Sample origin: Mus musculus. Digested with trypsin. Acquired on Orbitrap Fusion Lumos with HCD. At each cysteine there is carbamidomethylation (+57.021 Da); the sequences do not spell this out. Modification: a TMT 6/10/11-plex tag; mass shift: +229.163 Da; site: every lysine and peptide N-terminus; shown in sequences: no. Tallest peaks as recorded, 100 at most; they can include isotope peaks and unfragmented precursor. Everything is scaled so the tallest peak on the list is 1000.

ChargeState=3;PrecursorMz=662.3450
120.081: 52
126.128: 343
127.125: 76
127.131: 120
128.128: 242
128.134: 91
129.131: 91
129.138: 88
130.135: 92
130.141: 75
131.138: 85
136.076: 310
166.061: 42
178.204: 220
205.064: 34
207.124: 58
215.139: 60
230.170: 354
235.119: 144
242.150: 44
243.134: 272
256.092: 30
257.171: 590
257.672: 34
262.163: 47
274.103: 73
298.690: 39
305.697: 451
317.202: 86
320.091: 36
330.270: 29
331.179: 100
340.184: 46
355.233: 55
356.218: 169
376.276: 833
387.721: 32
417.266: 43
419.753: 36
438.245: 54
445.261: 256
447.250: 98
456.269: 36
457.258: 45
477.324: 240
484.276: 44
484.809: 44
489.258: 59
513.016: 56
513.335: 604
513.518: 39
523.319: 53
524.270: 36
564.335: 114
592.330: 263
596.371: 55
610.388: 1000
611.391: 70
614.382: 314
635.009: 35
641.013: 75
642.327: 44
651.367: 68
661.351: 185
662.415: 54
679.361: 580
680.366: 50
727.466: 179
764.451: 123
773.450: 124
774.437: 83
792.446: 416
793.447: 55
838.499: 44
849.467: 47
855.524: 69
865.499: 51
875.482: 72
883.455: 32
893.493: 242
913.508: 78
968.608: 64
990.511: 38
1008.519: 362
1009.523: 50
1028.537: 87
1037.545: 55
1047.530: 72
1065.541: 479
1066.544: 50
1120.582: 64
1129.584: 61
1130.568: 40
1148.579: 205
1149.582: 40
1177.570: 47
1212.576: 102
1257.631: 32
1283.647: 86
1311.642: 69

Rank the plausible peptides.
SQFSLTN(deam)GM(ox)YPHK
How sure: 0.99

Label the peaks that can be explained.
120.081: imm F; 126.128: reporter; 127.125: reporter; 127.131: reporter; 128.128: reporter; 128.134: reporter; 129.131: reporter; 129.138: reporter; 130.135: reporter; 130.141: reporter; 131.138: reporter; 136.076: imm Y; 205.064: internal GM(ox); 207.124: internal PH-CO; 215.139: internal LT; 230.170: tag ion; 235.119: internal PH; 256.092: internal TN(deam)G-H2O; 257.171: y2^2; 257.672: y2^2+i; 274.103: internal TN(deam)G; 305.697: y3^2; 317.202: b1; 320.091: internal N(deam)GM(ox); 376.276: y1; 417.266: a2; 445.261: b2; 457.258: y6-CH4SO^2; 489.258: y6^2; 513.335: y2; 564.335: a3; 592.330: b3; 610.388: y3; 611.391: y3+i; 641.013: precursor-CH4SO^3; 651.367: a4; 679.361: b4; 680.366: b4+i; 764.451: a5; 773.450: y4; 774.437: b5-H2O; 792.446: b5; 793.447: b5+i; 865.499: a6; 875.482: b6-H2O; 893.493: b6; 913.508: y6-CH4SO; 990.511: b7-H2O; 1008.519: b7; 1009.523: b7+i; 1028.537: y7-CH4SO; 1037.545: a8; 1047.530: b8-H2O; 1065.541: b8; 1066.544: b8+i; 1129.584: y8-CH4SO; 1148.579: b9-CH4SO; 1149.582: b9-CH4SO+i; 1212.576: b9; 1311.642: b10-CH4SO